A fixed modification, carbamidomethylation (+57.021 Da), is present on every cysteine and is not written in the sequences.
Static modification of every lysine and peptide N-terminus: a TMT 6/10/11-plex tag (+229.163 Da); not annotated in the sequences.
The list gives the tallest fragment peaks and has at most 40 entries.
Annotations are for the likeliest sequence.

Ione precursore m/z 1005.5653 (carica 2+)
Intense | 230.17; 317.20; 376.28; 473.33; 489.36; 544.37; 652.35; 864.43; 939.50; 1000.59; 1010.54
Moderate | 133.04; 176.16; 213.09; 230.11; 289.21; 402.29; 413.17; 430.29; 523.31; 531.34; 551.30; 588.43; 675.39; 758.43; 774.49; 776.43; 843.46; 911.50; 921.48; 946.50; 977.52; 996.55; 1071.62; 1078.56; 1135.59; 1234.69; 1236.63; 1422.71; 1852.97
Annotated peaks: 376.28 y1 +K, 489.36 y2 +L, 588.43 y3 +V, 774.49 y5 +GE, 1000.59 y7 +PE, 1071.62 y8 +A, 1234.69 y9 +Y, 317.20 b1 +S, 430.29 b2 +I, 531.34 b3 +T, 675.39 b5 +GS, 776.43 b6 +T, 939.50 b7 +Y, 1010.54 b8 +A, 1236.63 b10 +PE, 758.43 b6-H2O, 921.48 b7-H2O, 289.21 a1, 402.29 a2, 413.17 int(PEGE), 230.17 intact tag
Candidate sequences:
- SITGSTYAPEGEVLK, high
Precursor error: +3.7 ppm; Intensity explained: 54%; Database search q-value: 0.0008; Taxon: Homo sapiens; Measured neutral mass: 2009.116 Da; Cleavage: one end was not made by the enzyme; Residues the ladder does not order: G4-S5, P9-E10, G11-E12

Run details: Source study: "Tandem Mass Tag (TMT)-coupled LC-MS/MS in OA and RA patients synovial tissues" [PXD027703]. Sample from Homo sapiens. Synovial tissue lysed in SDT buffer (SDS, Tris, DTT), trypsin digestion, TMT labelling, high pH reversed-phase fractionation into fractions, LC-MS/MS on Q Exactive. The proteins were cleaved with trypsin. Mass spectrometer Q Exactive, fragmentation HCD.